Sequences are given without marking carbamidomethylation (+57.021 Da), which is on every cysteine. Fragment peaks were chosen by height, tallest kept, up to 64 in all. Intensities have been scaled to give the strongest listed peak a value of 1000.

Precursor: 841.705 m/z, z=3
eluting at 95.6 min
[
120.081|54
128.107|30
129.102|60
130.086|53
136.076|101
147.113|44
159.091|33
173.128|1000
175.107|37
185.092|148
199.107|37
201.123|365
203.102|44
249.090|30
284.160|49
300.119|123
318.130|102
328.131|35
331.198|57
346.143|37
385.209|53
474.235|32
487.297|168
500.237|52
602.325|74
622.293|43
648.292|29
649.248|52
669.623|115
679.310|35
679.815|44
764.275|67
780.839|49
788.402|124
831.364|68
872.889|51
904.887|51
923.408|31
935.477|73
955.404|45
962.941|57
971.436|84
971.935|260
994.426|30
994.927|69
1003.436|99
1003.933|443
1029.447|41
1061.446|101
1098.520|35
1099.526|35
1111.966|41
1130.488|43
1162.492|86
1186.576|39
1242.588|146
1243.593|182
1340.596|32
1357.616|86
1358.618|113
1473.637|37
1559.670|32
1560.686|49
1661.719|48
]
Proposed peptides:
1. SITTDPTM(ox)TSDN(deam)GSYFWDRPSK (0.85)
2. SITTDP(ox)TMTSDN(deam)GSYFWDRPSK (0.05)
Too few site-determining ions to place the modification firmly.
Modified residues: oxidation on M8 and deamidation on N12; Calculated monoisotopic mass: 2522.0907 Da; Matched intensity: 69%; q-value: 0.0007; Taxon: Mus musculus; Measured neutral mass: 2522.093 Da; Order not fixed by the main ion series: S1-I2, T3-D5, P6-T9, S10-D11, G13-S14, P20-S21
Fragment ions, assuming the first:
F immonium 120.081
y1-H2O 129.102
y1-NH3 130.086
Y immonium 136.076
y1 147.113
W immonium 159.091
a2 173.128
TT-CO internal 175.107
PS internal 185.092
PT internal 199.107
b2 201.123
TT internal 203.102
TM(ox) internal 249.090
b3-H2O 284.160
TTD-H2O internal 300.119
TTD internal 318.130
PTM(ox)-H2O internal 328.131
y3 331.198
PTM(ox) internal 346.143
b4-H2O 385.209
y4 487.297
b5-H2O 500.237
y5 602.325
PTM(ox)TSD internal 649.248
y11^2 679.310
y11^2 isotope 679.815
y6 788.402
y7 935.477
y17-CH4SO^2 971.436
y17-H2O^2 994.426
y17-NH3^2 994.927
y17^2 1003.436
y8 1098.520
y8 isotope 1099.526
y10 1242.588
y10 isotope 1243.593
y11-NH3 1340.596
y11 1357.616
y11 isotope 1358.618
y13 1559.670
y13 isotope 1560.686

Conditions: This one is from Mus musculus. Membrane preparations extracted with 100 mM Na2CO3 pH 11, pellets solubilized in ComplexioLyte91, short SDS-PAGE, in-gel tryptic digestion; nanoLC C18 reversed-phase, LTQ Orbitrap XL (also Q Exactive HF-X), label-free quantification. Sample conditions: genotype: wild type; material: intestine; extract: integral membrane fraction (carbonate-extracted); time: adult. The protein sample was treated with trypsin for digestion.